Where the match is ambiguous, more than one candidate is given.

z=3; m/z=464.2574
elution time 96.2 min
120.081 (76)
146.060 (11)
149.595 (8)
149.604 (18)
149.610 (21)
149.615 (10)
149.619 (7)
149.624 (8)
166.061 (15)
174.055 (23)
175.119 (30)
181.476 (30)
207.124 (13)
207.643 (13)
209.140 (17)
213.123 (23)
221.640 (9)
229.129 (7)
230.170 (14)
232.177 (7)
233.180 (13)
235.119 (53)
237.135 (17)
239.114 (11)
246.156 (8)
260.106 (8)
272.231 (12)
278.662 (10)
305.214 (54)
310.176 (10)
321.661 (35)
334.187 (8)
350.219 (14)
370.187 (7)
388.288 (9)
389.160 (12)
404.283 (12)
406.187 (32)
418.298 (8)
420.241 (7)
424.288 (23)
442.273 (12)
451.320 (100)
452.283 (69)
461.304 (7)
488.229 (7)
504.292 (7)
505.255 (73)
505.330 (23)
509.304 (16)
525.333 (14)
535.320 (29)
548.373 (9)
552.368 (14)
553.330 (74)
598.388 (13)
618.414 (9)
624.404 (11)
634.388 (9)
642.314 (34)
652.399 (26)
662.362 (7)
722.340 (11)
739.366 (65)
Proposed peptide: [TMTpro]-FTVPHVC[Carbamidomethyl]AR 99%
Molecular formula: C56[13C]7H100N16[15N]2O15S; Calculated mass: 1389.7512 Da; Error: -0.6 ppm; Matched intensity: 60%; Bond coverage: 8 of 8; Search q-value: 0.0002; Protein match: Protein transport protein Sec16A (Sec16a, E9QAT4); Protein positions: 1460-1468; Taxon: Mus musculus; Neutral mass: 1389.750 Da
Peaks accounted for:
175.119 → y1
246.156 → y2
406.187 → y3
505.255 → y4
642.314 → y5
321.661 → y5(2+)
739.366 → y6
370.187 → y6(2+)
452.283 → b1
553.330 → b2
652.399 → b3
229.129 → y2-NH3
389.160 → y3-NH3
488.229 → y4-NH3
722.340 → y6-NH3
535.320 → b2-H2O
634.388 → b3-H2O
424.288 → a1
525.333 → a2
624.404 → a3
207.124 → int(PH-CO)
209.140 → int(HV-CO)
235.119 → int(PH)
237.135 → int(HV)
260.106 → int(VC[Carbamidomethyl])
334.187 → int(VPH)
120.081 → immonium F
305.214 → cleaved tag

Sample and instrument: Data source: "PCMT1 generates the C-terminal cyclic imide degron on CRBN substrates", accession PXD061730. Organisms in this study: Homo sapiens and Mus musculus. Conditions of this sample: run type: fraction series; material: hippocampus; tmt channels: wild type and Crbn knockout mice (4 each); fraction: 4. Protease used: trypsin. The mass spectrometer used was Orbitrap Eclipse, with HCD as the fragmentation method.